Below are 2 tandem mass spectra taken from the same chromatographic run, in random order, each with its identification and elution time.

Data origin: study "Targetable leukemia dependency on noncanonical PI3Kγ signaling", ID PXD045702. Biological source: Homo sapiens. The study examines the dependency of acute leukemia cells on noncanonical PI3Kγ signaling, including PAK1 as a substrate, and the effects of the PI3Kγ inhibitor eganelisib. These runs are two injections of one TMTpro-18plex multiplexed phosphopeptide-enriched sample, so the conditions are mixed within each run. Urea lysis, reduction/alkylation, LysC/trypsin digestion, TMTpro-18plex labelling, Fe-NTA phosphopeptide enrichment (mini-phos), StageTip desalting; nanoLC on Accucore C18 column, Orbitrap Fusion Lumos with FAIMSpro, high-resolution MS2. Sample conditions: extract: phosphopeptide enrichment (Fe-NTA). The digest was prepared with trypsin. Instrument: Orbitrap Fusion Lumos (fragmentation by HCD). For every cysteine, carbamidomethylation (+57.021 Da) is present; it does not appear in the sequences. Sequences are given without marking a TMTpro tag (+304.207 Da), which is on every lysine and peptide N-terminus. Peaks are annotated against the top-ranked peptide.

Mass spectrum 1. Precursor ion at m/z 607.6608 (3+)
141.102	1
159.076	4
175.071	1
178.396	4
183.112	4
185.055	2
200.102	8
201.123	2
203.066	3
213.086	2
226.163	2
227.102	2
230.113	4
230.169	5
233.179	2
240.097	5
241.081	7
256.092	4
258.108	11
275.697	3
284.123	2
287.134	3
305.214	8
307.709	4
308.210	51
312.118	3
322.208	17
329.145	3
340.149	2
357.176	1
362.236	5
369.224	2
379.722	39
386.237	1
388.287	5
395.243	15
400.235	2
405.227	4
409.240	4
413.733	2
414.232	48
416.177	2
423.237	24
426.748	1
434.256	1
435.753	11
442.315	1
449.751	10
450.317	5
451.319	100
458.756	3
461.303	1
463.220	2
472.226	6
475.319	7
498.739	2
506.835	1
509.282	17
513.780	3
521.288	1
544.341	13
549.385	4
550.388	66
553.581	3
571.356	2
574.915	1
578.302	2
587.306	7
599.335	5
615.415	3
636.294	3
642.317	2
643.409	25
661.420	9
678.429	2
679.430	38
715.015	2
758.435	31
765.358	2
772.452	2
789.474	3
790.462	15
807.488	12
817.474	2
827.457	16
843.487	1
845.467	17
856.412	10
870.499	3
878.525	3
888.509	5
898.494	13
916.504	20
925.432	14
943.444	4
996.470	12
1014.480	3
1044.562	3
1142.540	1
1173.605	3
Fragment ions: 451.319 -> y1, 550.388 -> y2, 679.430 -> y3, 758.435 -> b5-H3PO4, 643.409 -> b4-H3PO4, 916.504 -> b7-H3PO4, 845.467 -> b6-H3PO4, 790.462 -> y4-NH3, 395.243 -> y4-H2O++, 925.432 -> b6-H2O, 544.341 -> b3-H3PO4, 996.470 -> b7-H2O, 807.488 -> y4, 258.108 -> QE internal, 856.412 -> b5, 661.420 -> y3-H2O, 305.214 -> whole tag, 200.102 -> AQ internal, 475.319 -> b2, 240.097 -> QE-H2O internal, 362.236 -> b1, 943.444 -> b6, 230.113 -> QE-CO internal, 159.076 -> SA internal, 329.145 -> AQE internal, 1044.562 -> b8-H3PO4, 1014.480 -> b7, 203.066 -> DS internal, 1173.605 -> b9-H3PO4, 275.697 -> y2++, 287.134 -> SAQ internal, 878.525 -> y5, 789.474 -> y4-H2O, 185.055 -> DS-H2O internal, 226.163 -> y1++, 642.317 -> b3, 416.177 -> SAQE internal, 175.071 -> DS-CO internal, 1142.540 -> b8, 357.176 -> QEV internal
Candidate: GLS[Phospho]VDSAQEVK
Match confidence: almost certain, 99%
Runners-up: none
Recorded at 46.6 min

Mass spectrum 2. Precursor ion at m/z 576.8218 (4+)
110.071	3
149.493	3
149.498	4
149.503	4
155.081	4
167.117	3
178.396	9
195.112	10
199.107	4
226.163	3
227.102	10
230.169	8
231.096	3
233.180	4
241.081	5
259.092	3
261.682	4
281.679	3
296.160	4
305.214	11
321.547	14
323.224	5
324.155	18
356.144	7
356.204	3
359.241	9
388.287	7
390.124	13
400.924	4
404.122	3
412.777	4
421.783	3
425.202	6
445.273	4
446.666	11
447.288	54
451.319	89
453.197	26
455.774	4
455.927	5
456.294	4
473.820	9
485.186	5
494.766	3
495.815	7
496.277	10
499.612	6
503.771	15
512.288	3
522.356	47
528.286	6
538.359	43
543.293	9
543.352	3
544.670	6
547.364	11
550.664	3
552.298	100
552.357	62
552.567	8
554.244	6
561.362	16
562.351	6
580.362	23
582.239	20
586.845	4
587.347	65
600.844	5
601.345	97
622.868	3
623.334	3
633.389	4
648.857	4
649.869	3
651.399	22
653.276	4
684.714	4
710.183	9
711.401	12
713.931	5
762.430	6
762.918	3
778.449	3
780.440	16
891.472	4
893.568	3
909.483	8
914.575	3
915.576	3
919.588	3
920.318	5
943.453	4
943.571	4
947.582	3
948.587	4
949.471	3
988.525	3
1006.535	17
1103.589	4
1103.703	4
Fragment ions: 552.298 -> y7++, 601.345 -> b5++, 451.319 -> y1, 552.357 -> b5-H3PO4++, 447.288 -> b3-H3PO4++, 522.356 -> y2, 453.197 -> PPEE internal, 651.399 -> y3, 582.239 -> PPEEE internal, 324.155 -> PPE internal, 1006.535 -> y6, 780.440 -> y4, 503.771 -> y6++, 305.214 -> whole tag, 227.102 -> PE internal, 195.112 -> PP internal, 496.277 -> b3++, 543.293 -> y7-H2O++, 909.483 -> y5, 356.144 -> PEE internal, 495.815 -> b4-H3PO4++, 762.430 -> y4-H2O, 485.186 -> PEEE internal, 713.931 -> b8-H3PO4++, 241.081 -> EE-H2O internal, 891.472 -> y5-H2O, 199.107 -> PE-CO internal, 412.777 -> b2++, 261.682 -> y2++, 633.389 -> y3-H2O, 1103.703 -> b5-H3PO4, 653.276 -> PPEEEA internal, 1103.589 -> y7, 648.857 -> y9-NH3++, 988.525 -> y6-H2O, 226.163 -> y1++, 762.918 -> b8++, 778.449 -> b9-H3PO4++, 231.096 -> EE-CO internal, 259.092 -> EE internal, 649.869 -> b6++, 893.568 -> b3-H3PO4, 167.117 -> PP-CO internal, 494.766 -> y6-H2O++
Candidate: SKS[Phospho]PLPPEEEAK
Match confidence: highly likely, 90%
Runners-up: S[Phospho]KSPLPPEEEAK [less likely, 5%]
These differ only in where the modification sits.
Recorded at 32.8 min